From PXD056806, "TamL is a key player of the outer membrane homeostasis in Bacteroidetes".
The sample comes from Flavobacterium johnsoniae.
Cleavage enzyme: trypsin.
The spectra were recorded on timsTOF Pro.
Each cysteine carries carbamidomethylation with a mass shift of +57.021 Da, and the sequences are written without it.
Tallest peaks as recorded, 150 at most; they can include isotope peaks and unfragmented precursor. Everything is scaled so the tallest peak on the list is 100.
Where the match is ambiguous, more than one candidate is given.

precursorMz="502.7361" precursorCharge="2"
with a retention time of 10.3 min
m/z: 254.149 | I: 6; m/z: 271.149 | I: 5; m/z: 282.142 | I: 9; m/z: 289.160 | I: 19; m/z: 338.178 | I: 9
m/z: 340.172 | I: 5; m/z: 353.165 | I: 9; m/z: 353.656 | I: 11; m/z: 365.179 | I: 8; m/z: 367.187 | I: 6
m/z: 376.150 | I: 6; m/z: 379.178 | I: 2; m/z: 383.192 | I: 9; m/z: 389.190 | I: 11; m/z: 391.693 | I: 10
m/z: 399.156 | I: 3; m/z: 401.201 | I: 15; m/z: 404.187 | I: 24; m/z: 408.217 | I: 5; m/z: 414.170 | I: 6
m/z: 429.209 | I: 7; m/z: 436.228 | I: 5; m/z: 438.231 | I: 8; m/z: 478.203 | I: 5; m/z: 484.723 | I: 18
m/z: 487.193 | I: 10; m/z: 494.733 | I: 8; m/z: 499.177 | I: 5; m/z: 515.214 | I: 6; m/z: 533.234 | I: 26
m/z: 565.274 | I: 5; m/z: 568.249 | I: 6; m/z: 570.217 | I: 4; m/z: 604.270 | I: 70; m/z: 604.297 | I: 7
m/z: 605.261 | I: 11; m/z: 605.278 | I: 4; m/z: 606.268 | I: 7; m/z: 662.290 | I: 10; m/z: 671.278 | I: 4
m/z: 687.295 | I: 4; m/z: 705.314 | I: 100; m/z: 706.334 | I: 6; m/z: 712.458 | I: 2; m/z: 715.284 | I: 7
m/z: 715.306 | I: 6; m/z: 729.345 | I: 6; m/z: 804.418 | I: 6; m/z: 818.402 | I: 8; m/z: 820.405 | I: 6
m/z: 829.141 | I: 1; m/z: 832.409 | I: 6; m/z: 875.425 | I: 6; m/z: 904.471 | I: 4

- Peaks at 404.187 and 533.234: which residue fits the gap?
  The gap is 129.047, which matches glutamate (E), residue mass 129.043.

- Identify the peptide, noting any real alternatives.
  EGLTAEDNR (prob. 99%)

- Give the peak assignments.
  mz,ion
282.142,b3-H2O
289.160,y2
353.165,y6 2+
383.192,b4-H2O
401.201,b4
404.187,y3
429.209,y8-H2O 2+
515.214,y4-H2O
533.234,y4
604.270,y5
605.278,y5 iso1
687.295,y6-H2O
705.314,y6
818.402,y7
875.425,y8

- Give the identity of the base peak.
  m/z 705.314 is due to y6, that is, the last 6 residues (TAEDNR), charge 1+.